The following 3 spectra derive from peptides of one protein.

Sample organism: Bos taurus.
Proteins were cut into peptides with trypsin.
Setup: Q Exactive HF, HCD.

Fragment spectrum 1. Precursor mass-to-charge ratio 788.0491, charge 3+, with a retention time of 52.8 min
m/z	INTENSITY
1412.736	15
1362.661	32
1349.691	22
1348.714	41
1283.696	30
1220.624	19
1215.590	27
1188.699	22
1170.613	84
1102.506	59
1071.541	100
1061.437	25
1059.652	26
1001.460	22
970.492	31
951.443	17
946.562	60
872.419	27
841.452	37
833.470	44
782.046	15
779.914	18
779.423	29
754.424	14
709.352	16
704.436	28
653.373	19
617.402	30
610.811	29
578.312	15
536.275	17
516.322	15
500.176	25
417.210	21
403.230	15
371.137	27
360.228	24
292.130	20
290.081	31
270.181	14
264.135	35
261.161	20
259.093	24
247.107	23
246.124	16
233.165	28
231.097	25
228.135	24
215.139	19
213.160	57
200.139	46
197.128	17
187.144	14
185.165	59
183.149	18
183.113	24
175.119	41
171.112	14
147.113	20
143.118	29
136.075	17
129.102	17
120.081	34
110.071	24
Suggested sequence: QYGITEEEEIVTESTHLIDR, 99%
Assigned peaks: y1 = 175.12 | y3 = 403.23 | y5 = 653.37 | y6 = 754.42 | y7 = 841.45 | y8 = 970.49 | y9 = 1071.54 | y9^2 = 536.28 | y10 = 1170.61 | y11 = 1283.70 | y12 = 1412.74 | b2 = 292.13 | b9-H2O = 1061.44 | a2 = 264.14 | precursor-H2O^3 = 782.05 | imm H = 110.07 | imm Y = 136.08

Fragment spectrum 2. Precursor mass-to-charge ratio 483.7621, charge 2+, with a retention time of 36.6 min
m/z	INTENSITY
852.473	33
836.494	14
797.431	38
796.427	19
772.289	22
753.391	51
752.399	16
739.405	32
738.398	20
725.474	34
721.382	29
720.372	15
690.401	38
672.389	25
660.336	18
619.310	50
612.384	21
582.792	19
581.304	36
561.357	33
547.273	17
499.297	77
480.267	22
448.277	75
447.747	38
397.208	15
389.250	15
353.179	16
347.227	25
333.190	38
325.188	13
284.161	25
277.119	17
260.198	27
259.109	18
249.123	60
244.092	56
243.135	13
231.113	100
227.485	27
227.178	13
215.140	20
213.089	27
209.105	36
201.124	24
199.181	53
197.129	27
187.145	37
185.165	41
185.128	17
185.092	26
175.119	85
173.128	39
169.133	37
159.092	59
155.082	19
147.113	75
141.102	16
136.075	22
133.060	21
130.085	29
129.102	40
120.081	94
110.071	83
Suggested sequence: EFEITSLK, 99%
Assigned peaks: y1 = 147.11 | y2 = 260.20 | y3 = 347.23 | y4 = 448.28 | y5 = 561.36 | y6 = 690.40 | b2 = 277.12 | y1-H2O = 129.10 | y1-NH3 = 130.09 | y6-H2O = 672.39 | b2-H2O = 259.11 | a2 = 249.12 | imm F = 120.08

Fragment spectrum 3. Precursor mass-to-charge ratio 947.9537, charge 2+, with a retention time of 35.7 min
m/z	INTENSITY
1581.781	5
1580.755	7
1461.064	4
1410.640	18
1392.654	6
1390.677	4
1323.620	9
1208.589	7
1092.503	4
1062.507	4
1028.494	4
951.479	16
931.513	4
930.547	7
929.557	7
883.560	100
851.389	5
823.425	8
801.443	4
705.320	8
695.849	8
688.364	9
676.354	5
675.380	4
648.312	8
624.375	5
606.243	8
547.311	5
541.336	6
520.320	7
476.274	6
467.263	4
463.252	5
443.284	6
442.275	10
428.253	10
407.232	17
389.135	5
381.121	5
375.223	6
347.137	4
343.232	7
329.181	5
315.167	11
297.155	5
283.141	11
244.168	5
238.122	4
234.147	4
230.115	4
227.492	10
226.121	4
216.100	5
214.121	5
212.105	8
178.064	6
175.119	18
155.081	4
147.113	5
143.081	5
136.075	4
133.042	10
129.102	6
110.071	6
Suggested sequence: AAATGLSDEQGAFEATVEK, 99%
Assigned peaks: y1 = 147.11 | y3 = 375.22 | y4 = 476.27 | y5 = 547.31 | y6 = 676.35 | y7 = 823.43 | y9 = 951.48 | y11 = 1208.59 | y12 = 1323.62 | y13 = 1410.64 | y15 = 1580.76 | b2 = 143.08 | b3 = 214.12 | b4 = 315.17 | y1-H2O = 129.10 | y10-NH3 = 1062.51 | y13-H2O = 1392.65 | b4-H2O = 297.16 | b6-H2O = 467.26 | int. ATG-H2O = 212.11 | int. ATG = 230.12

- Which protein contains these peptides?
  Nesprin-2 (SYNE2, F1MF78).